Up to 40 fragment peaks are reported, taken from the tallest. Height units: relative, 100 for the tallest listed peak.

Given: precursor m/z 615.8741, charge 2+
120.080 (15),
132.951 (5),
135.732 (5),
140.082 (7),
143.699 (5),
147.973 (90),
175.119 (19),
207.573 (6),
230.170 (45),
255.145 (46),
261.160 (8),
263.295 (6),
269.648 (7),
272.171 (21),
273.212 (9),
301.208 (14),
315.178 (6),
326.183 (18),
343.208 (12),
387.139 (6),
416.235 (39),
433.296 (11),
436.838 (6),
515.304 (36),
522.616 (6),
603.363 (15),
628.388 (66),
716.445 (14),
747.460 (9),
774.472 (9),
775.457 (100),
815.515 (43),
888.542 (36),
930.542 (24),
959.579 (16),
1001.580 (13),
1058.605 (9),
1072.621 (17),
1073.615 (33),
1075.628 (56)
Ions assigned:
175.119 → y1
272.171 → y2
343.208 → y3
603.363 → y5
716.445 → y6
815.515 → y7
930.542 → y8
301.208 → b1
416.235 → b2
515.304 → b3
628.388 → b4
775.457 → b5
888.542 → b6
959.579 → b7
255.145 → y2-NH3
326.183 → y3-NH3
273.212 → a1
747.460 → a5
261.160 → int LF
120.080 → immonium F
230.170 → whole tag
Sequence: (+229.16)-ADVLFIAPR
Conf.: confident, 99%
Modifications: a TMT 6/10/11-plex tag on the N-terminus
Calculated monoisotopic mass: 1229.7335 Da
Matched intensity: 67%
Bonds covered: 8 of 8
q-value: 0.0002
Precursor neutral mass: 1229.734 Da

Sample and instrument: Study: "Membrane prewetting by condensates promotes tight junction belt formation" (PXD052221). Sample: Canis lupus familiaris. Sample details: strain: MDCK-II. Protease: trypsin. Acquired on Orbitrap Fusion Lumos.